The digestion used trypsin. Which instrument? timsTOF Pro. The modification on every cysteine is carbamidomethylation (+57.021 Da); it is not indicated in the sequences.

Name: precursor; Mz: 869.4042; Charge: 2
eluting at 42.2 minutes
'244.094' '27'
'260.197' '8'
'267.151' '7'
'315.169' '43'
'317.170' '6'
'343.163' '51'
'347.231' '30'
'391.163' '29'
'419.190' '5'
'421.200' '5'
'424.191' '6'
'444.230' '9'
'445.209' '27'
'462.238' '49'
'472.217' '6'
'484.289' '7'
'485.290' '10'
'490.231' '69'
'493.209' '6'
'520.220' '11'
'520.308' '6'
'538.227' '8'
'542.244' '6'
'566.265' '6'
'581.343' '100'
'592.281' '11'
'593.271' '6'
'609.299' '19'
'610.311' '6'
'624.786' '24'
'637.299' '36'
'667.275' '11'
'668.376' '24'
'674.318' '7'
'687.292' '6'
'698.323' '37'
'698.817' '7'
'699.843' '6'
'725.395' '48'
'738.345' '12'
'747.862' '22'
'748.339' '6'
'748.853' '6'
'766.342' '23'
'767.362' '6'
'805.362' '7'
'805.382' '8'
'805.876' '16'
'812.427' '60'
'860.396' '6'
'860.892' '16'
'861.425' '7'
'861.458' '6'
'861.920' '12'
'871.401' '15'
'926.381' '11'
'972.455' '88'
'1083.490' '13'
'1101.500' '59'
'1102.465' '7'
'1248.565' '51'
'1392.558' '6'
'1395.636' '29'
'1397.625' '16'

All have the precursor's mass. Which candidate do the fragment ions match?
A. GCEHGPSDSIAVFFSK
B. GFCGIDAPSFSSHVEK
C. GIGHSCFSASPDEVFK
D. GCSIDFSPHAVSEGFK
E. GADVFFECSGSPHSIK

The answer is E.

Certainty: confident
Peak labels: 260.197 [y2] | 347.231 [y3] | 484.289 [y4] | 581.343 [y5] | 668.376 [y6] | 725.395 [y7] | 812.427 [y8] | 972.455 [y9] | 1101.500 [y10] | 1248.565 [y11] | 624.786 [y11++] | 1395.636 [y12] | 698.323 [y12++] | 747.862 [y13++] | 805.362 [y14++] | 244.094 [b3] | 343.163 [b4] | 490.231 [b5] | 637.299 [b6] | 766.342 [b7] | 926.381 [b8] | 1083.490 [y10-H2O] | 542.244 [y10-H2O++] | 472.217 [b5-H2O] | 748.339 [b7-H2O] | 687.292 [b13-H2O++] | 315.169 [a4] | 462.238 [a5] | 738.345 [a7] | 860.396 [prec-H2O++] | 860.892 [prec-NH3++]